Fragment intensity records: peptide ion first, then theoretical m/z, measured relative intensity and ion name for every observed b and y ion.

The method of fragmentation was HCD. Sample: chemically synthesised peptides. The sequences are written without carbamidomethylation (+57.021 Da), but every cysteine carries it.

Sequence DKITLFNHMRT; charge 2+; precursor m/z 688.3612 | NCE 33
120.07 3 y1
244.13 49 b2
276.17 7 y2
286.18 1 b5^2
357.21 32 b3
403.19 3 y6^2
407.21 11 y3
458.26 10 b4
459.73 5 y7^2
485.26 1 b8^2
510.26 11 y8^2
544.27 13 y4
566.80 13 y9^2
571.34 6 b5
628.83 4 b10^2
630.85 8 y10^2
658.31 23 y5
718.41 2 b6
805.38 55 y6
918.46 44 y7
969.52 2 b8
1019.51 100 y8
1132.59 35 y9

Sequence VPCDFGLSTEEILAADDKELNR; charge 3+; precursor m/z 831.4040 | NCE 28
175.12 28 y1
197.13 56 b2
289.16 9 y2
330.20 22 y5^2
357.16 27 b3
387.71 22 y6^2
402.25 20 y3
445.22 8 y7^2
472.19 24 b4
480.74 28 y8^2
516.26 40 y9^2
531.29 26 y4
572.80 38 y10^2
619.25 31 b5
629.34 32 y11^2
659.38 13 y5
693.86 10 y12^2
758.39 19 y13^2
774.41 29 y6
789.36 24 b7
808.91 27 y14^2
852.43 82 y15^2
876.39 12 b8
889.44 55 y7
908.97 22 y16^2
937.48 100 y17^2
960.47 85 y8
1011.01 60 y18^2
1031.51 95 y9
1068.53 79 y19^2
1144.60 63 y10
1148.54 84 y20^2
1197.07 15 y21^2
1235.52 59 b11
1348.61 29 b12

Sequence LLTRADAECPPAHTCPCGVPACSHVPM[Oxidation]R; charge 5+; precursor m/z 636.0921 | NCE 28
175.12 8 y1
227.18 15 b2
325.15 2 y8^3
328.17 3 y5^2
335.70 3 b6^2
357.50 4 y9^3
371.22 3 b7^2
371.69 2 y6^2
419.21 41 y3
435.74 8 b8^2
451.70 8 y7^2
484.32 2 b4
487.22 7 y8^2
495.22 7 y13^3
515.75 6 b9^2
518.28 12 y4
535.75 100 y9^2
613.79 5 y11^2
627.94 4 y16^3
655.33 8 y5
670.39 16 b6
683.97 9 y18^3
693.81 3 y12^2
716.32 34 y19^3
735.34 3 b20^3
741.43 25 b7
742.33 12 y13^2
769.66 4 y20^3
812.36 4 b22^3
847.39 8 b15^2
870.47 78 b8
902.40 7 y7
941.40 7 y16^2
973.43 4 y8
1004.45 13 b18^2
1030.50 17 b9
1070.49 37 y9

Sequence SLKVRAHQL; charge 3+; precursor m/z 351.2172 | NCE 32
132.10 86 y1
201.12 38 b2
260.16 14 y2
292.70 6 b5^2
328.22 3 b6^2
396.75 100 b7^2
426.26 93 y7^2
428.29 5 b4
460.77 8 b8^2
468.26 5 y4
482.81 11 y8^2
584.39 18 b5
624.36 22 y5
655.42 14 b6
723.43 45 y6
792.48 38 b7
851.52 9 y7

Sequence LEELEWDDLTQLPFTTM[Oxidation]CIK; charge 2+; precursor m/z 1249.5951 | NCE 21
147.11 1 y1
243.13 2 b2
260.20 1 y2
372.18 5 b3
420.23 4 y3
485.26 3 b4
567.26 5 y4
614.30 9 b5
668.31 8 y5
769.36 11 y6
800.38 7 b6
915.41 6 b7
916.43 4 y7
942.95 2 y15^2
1007.47 2 y16^2
1013.48 100 y8
1030.44 6 b8
1064.01 1 y17^2
1126.56 28 y9
1143.52 11 b9
1244.57 8 b10
1254.62 12 y10
1355.67 18 y11
1372.63 14 b11
1485.71 35 b12
1583.78 4 y13
1698.81 4 y14
1729.83 1 b14
1884.89 2 y15

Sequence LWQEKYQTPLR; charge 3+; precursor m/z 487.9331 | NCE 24
175.12 3 y1
193.13 3 y3^2
243.66 1 y4^2
288.20 1 y2
300.17 40 b2
385.26 12 y3
389.22 2 y6^2
428.23 4 b3
453.26 5 y7^2
486.30 9 y4
488.75 47 b7^2
517.79 19 y8^2
539.27 3 b8^2
557.27 2 b4
581.81 100 y9^2
614.36 4 y5
674.85 35 y10^2
777.43 4 y6

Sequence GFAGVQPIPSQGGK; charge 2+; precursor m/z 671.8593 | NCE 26
147.11 1 y1
204.13 1 y2
205.10 7 b2
261.16 3 y3
276.13 6 b3
333.16 14 b4
389.21 1 y4
392.22 1 y8^2
432.22 22 b5
456.25 3 y9^2
476.25 1 y5
505.79 1 y10^2
534.30 1 y11^2
560.28 14 b6
569.81 4 y12^2
573.30 49 y6
657.34 1 b7
686.38 4 y7
770.42 7 b8
783.44 100 y8
911.49 20 y9
1010.56 3 y10
1067.58 7 y11
1138.62 2 y12

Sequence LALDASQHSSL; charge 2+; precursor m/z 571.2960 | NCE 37
110.07 26 H immonium
132.10 6 y1
185.13 100 b2
219.13 4 y2
298.21 4 b3
306.17 2 y3
329.66 1 y6^2
365.18 1 y7^2
413.24 5 b4
443.22 66 y4
479.24 2 y9^2
484.28 1 b5
571.28 6 y5
658.32 17 y6
729.35 26 y7
836.43 1 b8
844.38 35 y8
923.46 1 b9
957.46 17 y9
1010.49 3 b10
1028.50 11 y10

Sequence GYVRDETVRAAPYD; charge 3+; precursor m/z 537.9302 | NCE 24
134.04 29 y1
221.09 1 b2
297.11 1 y2
394.16 6 y3
538.78 8 b9^2
574.30 5 b10^2
591.29 1 b5
609.81 94 b11^2
658.34 5 b12^2
696.35 2 y12^2
720.33 1 b6
739.87 100 b13^2
791.40 1 y7

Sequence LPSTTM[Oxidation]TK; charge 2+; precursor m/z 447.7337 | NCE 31
147.11 4 y1
211.14 7 b2
248.16 2 y2
298.18 1 b3
391.19 100 y7^2
395.20 2 y3
496.24 5 y4
597.29 14 y5
684.32 45 y6
781.38 21 y7

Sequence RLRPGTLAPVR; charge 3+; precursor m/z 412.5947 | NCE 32
175.12 77 y1
186.12 15 y3^2
213.65 14 b3^2
221.64 3 y4^2
270.19 5 b2
274.19 4 y2
290.69 3 b5^2
341.21 54 b6^2
371.24 59 y3
397.75 19 b7^2
405.75 3 y8^2
426.29 4 b3
433.27 100 b8^2
442.28 52 y4
481.80 33 b9^2
483.80 5 y9^2
531.33 30 b10^2
540.34 25 y10^2
555.36 24 y5
656.41 6 y6
713.43 7 y7
810.48 16 y8
865.54 2 b8